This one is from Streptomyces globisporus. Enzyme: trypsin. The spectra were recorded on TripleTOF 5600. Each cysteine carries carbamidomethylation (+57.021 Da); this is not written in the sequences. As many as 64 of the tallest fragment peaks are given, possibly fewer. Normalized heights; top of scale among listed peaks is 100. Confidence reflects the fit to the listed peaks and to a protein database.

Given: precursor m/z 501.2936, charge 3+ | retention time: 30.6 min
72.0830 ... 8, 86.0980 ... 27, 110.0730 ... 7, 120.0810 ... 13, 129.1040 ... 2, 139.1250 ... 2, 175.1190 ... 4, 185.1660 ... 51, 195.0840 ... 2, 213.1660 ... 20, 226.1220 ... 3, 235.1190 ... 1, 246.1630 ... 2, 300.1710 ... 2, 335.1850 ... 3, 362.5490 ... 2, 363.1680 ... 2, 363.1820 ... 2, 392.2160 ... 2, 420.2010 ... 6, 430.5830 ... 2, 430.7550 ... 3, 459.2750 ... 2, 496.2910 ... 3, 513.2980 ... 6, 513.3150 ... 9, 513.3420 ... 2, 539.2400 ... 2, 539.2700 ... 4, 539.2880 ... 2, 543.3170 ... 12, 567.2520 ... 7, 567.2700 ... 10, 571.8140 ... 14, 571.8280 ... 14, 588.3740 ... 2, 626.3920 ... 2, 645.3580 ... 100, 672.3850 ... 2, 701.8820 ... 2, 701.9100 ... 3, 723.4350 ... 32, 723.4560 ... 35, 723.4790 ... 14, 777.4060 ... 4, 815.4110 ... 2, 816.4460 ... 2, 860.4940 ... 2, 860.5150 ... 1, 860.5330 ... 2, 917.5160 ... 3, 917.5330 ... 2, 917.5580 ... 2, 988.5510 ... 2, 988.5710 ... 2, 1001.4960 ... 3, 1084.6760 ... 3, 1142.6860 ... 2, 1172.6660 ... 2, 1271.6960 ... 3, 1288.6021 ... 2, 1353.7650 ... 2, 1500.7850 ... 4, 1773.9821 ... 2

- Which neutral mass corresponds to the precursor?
  Neutral mass = 3 × (m/z − 1.00728) = 1500.859 Da.

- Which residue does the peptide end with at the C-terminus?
  It is arginine (R).

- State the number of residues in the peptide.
  Length: 14 residues.

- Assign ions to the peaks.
  m/z 72.0830: Imm-V
m/z 86.0980: Imm-L/I
m/z 110.0730: Imm-H
m/z 120.0810: Imm-F
m/z 175.1190: y1
m/z 185.1660: a2
m/z 235.1190: internal-HP
m/z 430.7550: y7++
m/z 459.2750: y8++
m/z 496.2910: b5-H2O
m/z 513.3150: y4
m/z 543.3170: y10++
m/z 571.8280: y11++
m/z 626.3920: y5
m/z 645.3580: y12++
m/z 701.9100: y13++
m/z 723.4560: y6
m/z 860.5150: y7
m/z 917.5330: y8
m/z 988.5710: y9

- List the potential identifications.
  #1 VIFGPAGHPLPQLR - 99%

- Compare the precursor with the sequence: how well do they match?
  We calculate m/z 501.2928, so the error is +1.6 ppm.

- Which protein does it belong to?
  Cytochrome bc1 complex Rieske iron-sulfur subunit (D3105_15425, A0A423UZA6), residues 310 to 323 (other genes whose proteins hold it: 2).

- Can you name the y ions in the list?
  y1, y4, y5, y6, y7, y8, y9, y10, y11, y12 and y13.

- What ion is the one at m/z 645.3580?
  The annotation at m/z 645.3580 is y12++, which stands for the last 12 residues (FGPAGHPLPQLR), charge 2+.